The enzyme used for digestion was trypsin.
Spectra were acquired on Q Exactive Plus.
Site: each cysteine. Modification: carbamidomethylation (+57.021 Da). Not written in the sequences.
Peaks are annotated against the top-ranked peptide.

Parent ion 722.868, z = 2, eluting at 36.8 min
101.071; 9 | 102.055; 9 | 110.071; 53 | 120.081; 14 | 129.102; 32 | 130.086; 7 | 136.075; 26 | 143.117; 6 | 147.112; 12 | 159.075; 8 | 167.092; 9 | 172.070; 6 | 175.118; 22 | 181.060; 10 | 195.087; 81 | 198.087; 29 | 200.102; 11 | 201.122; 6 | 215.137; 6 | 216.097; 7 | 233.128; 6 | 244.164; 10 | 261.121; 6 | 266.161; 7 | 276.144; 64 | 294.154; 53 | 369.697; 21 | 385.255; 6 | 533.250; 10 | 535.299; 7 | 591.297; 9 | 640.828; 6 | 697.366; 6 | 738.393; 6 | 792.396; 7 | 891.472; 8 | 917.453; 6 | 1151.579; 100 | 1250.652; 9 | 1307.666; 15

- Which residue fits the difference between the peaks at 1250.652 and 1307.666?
  Observed 57.014, residue mass 57.021, matched to glycine (G).

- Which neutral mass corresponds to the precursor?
  By the relation M = (m/z − 1.00728) × 2, M is 1443.721 Da.

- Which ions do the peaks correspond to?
  m/z 175.118: y1+ +R
m/z 535.299: y4+ +NVF
m/z 792.396: y6+ +QE
m/z 891.472: y7+ +V
m/z 1151.579: y9+ +PY
m/z 1250.652: y10+ +V
m/z 1307.666: y11+ +G
m/z 195.087: b2+ +HG
m/z 294.154: b3+ +V
m/z 276.144: b3-H2O+
m/z 167.092: a2+
m/z 266.161: a3+
m/z 233.128: PY-CO internal
m/z 261.121: PY internal
m/z 101.071: immonium Q
m/z 102.055: immonium E
m/z 110.071: immonium H
m/z 120.081: immonium F
m/z 136.075: immonium Y

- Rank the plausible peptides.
  HGVPYVQENVFR
Conf.: 0.99

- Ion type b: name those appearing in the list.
  b2 and b3.

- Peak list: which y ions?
  y1, y4, y6, y7, y9, y10 and y11.

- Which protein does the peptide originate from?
  Acyl desaturase (PHATRDRAFT_55137, B7GCV0), residues 392 to 403.

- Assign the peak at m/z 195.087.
  At m/z 195.087: b2+, corresponding to the first 2 residues (HG), charge 1+.